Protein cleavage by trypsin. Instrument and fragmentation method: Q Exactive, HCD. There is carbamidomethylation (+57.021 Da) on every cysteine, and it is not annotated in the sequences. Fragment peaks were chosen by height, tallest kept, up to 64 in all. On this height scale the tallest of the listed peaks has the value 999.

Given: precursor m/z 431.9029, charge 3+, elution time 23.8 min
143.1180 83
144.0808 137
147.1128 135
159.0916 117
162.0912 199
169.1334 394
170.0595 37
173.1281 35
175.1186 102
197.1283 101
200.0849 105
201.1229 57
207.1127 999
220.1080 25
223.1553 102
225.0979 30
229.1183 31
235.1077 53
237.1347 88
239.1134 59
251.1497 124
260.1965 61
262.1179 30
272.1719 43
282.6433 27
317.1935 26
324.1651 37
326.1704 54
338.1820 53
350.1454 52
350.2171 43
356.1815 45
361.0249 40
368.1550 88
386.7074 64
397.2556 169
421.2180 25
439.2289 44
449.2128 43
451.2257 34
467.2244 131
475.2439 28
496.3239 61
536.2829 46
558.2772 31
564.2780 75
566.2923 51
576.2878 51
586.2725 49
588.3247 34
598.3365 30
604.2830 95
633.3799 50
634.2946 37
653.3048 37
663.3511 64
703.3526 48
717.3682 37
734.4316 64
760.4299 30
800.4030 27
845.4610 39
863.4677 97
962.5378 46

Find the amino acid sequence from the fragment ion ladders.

The neutral mass of the precursor (m/z 431.9029, 3+) is 1292.687 Da.

From the C-terminus, the y series, with water plus one proton (19.018) as its origin:
y1 147.1128: +128.0950 = K
y2 260.1965: +113.0837 = L/I
y3 397.2556: +137.0591 = H
y4 496.3239: +99.0683 = V
y5 633.3799: +137.0560 = H
y6 734.4316: +101.0517 = T
y7 863.4677: +129.0361 = E
y8 962.5378: +99.0701 = V
End of the y ladder to MH+: 331.16 = a gap, not read here

Partial sequence: <331.16>VETHVHLK. Read L as L or I.

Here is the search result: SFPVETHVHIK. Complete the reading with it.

- SFP: calculated 331.153, observed 331.16
Whole peptide: calculated 1292.688 Da, measured 1292.687.

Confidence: confident
Assigned peaks: y_1 (147.11), a_2 (207.11), b_2 (235.11), y_2 (260.20), y_5++ (317.19), PVE internal (326.17), THV internal (338.18), ETH-H2O internal (350.15), VHI internal (350.22), ETH internal (368.16), y_3 (397.26), VETH internal (467.22), THVH internal (475.24), y_4 (496.32), PVETH internal (564.28), y_5 (633.38), y_6 (734.43), y_7-H2O (845.46), y_7 (863.47), y_8 (962.54)